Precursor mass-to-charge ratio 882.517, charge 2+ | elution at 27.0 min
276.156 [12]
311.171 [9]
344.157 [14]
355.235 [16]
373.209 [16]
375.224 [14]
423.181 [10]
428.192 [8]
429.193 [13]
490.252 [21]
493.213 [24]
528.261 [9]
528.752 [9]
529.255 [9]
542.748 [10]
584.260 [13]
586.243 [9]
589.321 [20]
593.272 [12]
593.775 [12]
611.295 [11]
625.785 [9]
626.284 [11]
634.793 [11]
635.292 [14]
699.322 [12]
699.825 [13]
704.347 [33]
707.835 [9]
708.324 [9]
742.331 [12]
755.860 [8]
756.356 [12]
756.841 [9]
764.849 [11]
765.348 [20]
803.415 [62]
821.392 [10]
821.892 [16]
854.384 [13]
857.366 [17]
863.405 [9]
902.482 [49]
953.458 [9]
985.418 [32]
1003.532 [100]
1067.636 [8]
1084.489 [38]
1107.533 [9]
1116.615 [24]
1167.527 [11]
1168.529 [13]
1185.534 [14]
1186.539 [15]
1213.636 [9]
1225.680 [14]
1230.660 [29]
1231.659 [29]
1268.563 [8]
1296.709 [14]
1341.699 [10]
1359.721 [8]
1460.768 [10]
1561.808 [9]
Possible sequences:
1. LQLLASAAGDIKPIPEK, very likely, 90%
Modifications: none; Elemental formula: C80H138N20O24; Theoretical neutral mass: 1763.0193 Da; Explained intensity: 7%; Observed mass: 1763.019 Da; Order taken from the database: L1-L3, S6-I14, E16-K17
Matched peaks:
276.16: y2
355.24: b3
373.21: y3
1225.68: y12
1296.71: y13
Likely interfering peptide: MPGHYGVDQVTTQNLTVVDVDVEK/3 at m/z 882.10, with y3 375.22, b4 423.18, y4 490.25, b5 586.24, y5 589.32, y6 704.35, b7 742.33, y7 803.42, b8 857.37, y8 902.48, b9 985.42, y9 1003.53, b10 1084.49, y10 1116.62, b11 1185.53, y11 1230.66

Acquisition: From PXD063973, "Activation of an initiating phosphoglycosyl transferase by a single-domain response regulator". The sample was sourced from Myxococcus xanthus DK 1622. Experimental condition: strain: DK1622 background; material: cells. Protein cleavage by trypsin. Instrument and fragmentation method: Orbitrap Exploris 480, HCD.